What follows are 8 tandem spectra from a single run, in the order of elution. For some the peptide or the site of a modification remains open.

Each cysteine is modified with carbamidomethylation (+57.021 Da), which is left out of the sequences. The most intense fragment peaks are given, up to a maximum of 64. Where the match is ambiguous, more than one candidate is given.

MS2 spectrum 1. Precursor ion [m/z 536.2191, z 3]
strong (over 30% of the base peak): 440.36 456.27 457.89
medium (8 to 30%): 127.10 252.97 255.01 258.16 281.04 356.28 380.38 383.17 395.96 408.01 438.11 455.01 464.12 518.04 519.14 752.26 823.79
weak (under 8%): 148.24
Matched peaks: none
Sequences that fit: no peptide assigned

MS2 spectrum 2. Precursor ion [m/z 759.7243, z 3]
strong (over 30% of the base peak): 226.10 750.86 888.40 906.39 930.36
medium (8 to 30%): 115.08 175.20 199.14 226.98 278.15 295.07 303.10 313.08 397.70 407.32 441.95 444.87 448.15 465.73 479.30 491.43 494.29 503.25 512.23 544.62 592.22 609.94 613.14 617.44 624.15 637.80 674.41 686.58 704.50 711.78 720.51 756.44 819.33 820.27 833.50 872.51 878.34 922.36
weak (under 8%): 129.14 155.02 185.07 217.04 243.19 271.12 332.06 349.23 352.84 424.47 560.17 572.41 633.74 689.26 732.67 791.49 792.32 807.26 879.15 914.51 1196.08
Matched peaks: 175.20 is y1 +R, 303.10 is y2 +K, 503.25 is y4 +SL, 617.44 is y5 +N, 704.50 is y6 +S, 352.84 is y6^2+, 833.50 is y7 +E, 930.36 is y8 +P, 465.73 is y8^2+, 637.80 is y11^2+ +QSE, 686.58 is y12^2+ +P, 592.22 is b5, 819.33 is b7 +QV, 906.39 is b8 +S, 609.94 is b11^2+ +PQS, 674.41 is b12^2+ +E, 922.36 is b17-H2O^2+, 199.14 is a2, 313.08 is a3, 888.40 is b16^2+ or b8-H2O
Sequences that fit:
- LLNNHQVSPQSEPESNSLKR (very high)

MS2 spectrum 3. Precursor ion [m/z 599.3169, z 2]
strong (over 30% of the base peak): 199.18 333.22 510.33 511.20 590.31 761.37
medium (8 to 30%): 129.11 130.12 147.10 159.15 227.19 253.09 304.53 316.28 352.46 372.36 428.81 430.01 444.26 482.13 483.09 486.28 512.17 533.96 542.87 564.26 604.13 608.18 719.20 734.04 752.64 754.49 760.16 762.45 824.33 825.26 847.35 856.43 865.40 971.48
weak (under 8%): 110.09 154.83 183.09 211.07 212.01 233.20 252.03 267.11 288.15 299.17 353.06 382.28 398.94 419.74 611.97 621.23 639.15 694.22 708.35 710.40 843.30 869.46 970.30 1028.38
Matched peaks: none
Sequences that fit: none found

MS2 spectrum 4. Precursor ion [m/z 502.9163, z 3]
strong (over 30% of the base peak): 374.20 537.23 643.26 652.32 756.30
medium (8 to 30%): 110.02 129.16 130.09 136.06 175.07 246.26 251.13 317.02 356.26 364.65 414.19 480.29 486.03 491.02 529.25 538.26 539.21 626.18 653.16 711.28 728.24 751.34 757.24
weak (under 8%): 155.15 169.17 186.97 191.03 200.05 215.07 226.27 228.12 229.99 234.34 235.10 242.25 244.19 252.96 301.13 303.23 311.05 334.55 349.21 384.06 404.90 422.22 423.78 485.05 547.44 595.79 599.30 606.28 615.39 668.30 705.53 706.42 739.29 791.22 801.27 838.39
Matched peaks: 175.07 is y1 +R, 303.23 is y2 +Q, 374.20 is y3 +A, 537.23 is y4 +Y, 652.32 is y5 +D, 751.34 is y6 +V, 547.44 is y9^2+ +DNI, 414.19 is b3 +YLH, 529.25 is b4 +D, 643.26 is b5 +N, 756.30 is b6 +I, 486.03 is b8^2+ +VD, 356.26 is y3-H2O, 626.18 is b5-NH3, 739.29 is b6-NH3, 838.39 is b7-NH3, 110.02 is imm. H, 136.06 is imm. Y, 538.26 is y4 iso1, 653.16 is y5 iso1, 757.24 is b6 iso1
Sequences that fit:
- YLHDNIVDYAQR (very high)

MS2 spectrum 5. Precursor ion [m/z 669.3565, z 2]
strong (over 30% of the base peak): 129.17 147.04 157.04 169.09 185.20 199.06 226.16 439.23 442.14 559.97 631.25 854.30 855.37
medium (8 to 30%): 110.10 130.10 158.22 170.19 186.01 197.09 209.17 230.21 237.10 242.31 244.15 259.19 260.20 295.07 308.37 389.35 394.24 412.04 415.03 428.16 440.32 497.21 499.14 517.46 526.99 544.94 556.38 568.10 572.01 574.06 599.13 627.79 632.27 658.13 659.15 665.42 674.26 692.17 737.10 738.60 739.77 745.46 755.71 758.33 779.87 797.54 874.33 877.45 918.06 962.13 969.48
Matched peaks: none
Sequences that fit: no confident match

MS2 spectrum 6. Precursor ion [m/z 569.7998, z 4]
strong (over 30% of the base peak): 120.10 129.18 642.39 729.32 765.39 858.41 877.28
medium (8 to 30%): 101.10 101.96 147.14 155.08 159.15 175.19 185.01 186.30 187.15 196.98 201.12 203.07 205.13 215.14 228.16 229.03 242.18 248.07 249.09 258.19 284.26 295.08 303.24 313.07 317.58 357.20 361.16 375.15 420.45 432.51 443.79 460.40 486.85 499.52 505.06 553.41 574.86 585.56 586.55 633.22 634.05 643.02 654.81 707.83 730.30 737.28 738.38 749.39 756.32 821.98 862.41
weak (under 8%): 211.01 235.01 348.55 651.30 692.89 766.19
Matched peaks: 175.19 is y1 +R, 303.24 is y2 +K, 642.39 is y5 +PLE, 729.32 is y6 +S, 858.41 is y7 +E, 651.30 is y11^2+, 707.83 is y12^2+ +L, 765.39 is y13^2+ +D, 821.98 is y14^2+ +L, 205.13 is b2 +FG, 862.41 is b8, 187.15 is b2-H2O, 375.15 is b4-H2O, 120.10 is imm. F, 730.30 is y6 iso1
Sequences that fit:
- FGSTLQLDLEEGKESPLEKR (very high)

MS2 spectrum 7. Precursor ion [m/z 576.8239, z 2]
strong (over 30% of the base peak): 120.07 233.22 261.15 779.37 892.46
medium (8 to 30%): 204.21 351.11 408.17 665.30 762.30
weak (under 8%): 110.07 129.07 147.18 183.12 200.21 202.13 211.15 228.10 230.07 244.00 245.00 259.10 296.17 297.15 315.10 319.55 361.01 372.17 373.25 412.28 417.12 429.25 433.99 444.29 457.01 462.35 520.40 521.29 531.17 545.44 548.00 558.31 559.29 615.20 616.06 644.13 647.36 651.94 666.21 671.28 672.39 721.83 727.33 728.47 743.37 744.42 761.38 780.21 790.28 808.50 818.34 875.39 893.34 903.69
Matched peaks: none
Sequences that fit: no reliable match

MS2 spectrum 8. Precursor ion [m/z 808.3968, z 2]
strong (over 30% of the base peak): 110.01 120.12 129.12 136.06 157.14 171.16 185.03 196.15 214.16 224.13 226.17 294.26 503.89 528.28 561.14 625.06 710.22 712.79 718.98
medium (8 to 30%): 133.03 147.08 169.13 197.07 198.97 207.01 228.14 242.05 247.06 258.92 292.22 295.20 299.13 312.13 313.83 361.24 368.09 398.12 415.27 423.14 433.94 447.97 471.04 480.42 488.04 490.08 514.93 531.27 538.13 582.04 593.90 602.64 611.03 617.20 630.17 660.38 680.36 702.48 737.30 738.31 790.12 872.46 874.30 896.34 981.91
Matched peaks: none
Sequences that fit: unassigned

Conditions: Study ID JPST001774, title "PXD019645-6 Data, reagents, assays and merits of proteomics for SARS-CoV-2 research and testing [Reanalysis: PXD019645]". The digest was prepared with trypsin. Acquisition was done on Orbitrap Fusion Lumos. Fragments were measured at unit resolution, so match them within 0.5 m/z.